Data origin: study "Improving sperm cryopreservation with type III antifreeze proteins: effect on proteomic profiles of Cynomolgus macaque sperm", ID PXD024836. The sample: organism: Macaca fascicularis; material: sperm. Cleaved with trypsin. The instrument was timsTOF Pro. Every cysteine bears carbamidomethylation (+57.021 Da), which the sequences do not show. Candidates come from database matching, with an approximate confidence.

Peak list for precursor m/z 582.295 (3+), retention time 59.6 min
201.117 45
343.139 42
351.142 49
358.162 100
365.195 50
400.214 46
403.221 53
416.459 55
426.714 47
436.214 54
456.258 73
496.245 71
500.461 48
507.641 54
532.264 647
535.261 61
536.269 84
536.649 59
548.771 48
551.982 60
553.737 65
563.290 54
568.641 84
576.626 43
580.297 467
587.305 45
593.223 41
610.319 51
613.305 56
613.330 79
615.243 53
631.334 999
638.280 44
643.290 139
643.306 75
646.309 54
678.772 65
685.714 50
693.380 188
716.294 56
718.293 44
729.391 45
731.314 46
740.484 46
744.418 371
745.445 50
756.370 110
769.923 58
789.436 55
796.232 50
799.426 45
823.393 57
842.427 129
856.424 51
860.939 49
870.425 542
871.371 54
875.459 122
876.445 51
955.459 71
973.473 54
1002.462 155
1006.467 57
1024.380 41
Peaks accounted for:
403.221,y3
426.714,b7-H2O++
496.245,b4-H2O
532.264,y4
548.771,b9-H2O++
576.626,p-NH3+++
613.330,y5-H2O
631.334,y5
643.306,b5
744.418,y6
799.426,y13-H2O++
842.427,a7
870.425,b7
875.459,y7
Ranking: {"EIRDELNMIVEEVR": 0.90}
PTMs: none
Formula: C73H125N21O26S
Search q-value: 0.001
Residues the ladder does not order: E1-E5, L6-N7, E12-R14